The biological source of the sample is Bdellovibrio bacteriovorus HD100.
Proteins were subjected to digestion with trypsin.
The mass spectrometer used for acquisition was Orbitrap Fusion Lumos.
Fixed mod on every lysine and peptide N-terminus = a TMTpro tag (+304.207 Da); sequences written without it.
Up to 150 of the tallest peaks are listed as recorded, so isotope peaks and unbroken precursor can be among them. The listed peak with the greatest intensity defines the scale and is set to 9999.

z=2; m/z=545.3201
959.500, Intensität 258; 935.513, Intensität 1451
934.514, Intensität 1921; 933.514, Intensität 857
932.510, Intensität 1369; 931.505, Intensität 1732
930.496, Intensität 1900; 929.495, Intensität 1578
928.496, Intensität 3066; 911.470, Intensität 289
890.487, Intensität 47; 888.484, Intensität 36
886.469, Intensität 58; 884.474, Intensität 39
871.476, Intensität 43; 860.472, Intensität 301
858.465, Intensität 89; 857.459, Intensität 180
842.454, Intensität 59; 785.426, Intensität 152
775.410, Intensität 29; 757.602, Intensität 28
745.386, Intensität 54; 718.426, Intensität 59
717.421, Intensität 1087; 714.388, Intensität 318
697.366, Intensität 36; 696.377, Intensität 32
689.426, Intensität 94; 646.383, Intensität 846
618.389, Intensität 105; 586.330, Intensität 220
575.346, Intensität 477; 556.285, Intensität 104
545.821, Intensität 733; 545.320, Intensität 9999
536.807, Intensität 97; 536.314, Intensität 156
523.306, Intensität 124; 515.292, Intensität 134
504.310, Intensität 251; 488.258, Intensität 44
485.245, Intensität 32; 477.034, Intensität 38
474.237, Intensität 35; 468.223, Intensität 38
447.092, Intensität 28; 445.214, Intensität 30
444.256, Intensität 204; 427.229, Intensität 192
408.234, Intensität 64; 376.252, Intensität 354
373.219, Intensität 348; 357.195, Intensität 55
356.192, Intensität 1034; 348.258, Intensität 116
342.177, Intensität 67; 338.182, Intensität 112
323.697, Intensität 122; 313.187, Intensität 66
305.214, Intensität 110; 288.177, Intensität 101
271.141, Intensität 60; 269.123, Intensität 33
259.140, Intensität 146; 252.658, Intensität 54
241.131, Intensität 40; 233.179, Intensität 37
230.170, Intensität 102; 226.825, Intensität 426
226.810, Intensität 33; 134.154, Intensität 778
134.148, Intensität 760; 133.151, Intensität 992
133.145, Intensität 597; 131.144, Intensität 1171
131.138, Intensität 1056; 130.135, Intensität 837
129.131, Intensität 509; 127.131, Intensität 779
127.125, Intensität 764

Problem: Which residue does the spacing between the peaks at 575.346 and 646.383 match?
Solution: A residue mass of 71.037, that of alanine (A), matches the observed gap of 71.037.

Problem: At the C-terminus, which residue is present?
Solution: Arginine (R).

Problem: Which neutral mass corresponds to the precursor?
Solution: It comes to 1088.626 Da, via (m/z − 1.00728) × 2.

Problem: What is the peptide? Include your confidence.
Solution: AQAAAPTR [99%]

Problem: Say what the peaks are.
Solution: reporter ion at 127.13 | reporter ion at 127.13 | reporter ion at 129.13 | reporter ion at 130.14 | reporter ion at 131.14 | reporter ion at 131.14 | reporter ion at 133.15 | reporter ion at 133.15 | reporter ion at 134.15 | reporter ion at 134.15 | y2-NH3 at 259.14 | QAA internal at 271.14 | cleaved tag at 305.21 | QAAA internal at 342.18 | a1 at 348.26 | y3-NH3 at 356.19 | y3-NH3 iso1 at 357.20 | y3 at 373.22 | b1 at 376.25 | y4-NH3 at 427.23 | y4 at 444.26 | b2 at 504.31 | y5 at 515.29 | p-H2O²⁺ at 536.31 | p-NH3²⁺ at 536.81 | p²⁺ at 545.32 | p²⁺ iso1 at 545.82 | b3 at 575.35 | y6 at 586.33 | a4 at 618.39 | b4 at 646.38 | a5 at 689.43 | y7-H2O at 696.38 | y7-NH3 at 697.37 | y7 at 714.39 | b5 at 717.42 | b5 iso1 at 718.43

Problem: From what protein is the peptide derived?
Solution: Right handed beta helix domain-containing protein (Bd1141, Q6MNU3), residues 169 to 176.

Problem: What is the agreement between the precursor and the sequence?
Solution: The error is -0.6 ppm relative to the theoretical m/z of 545.3204.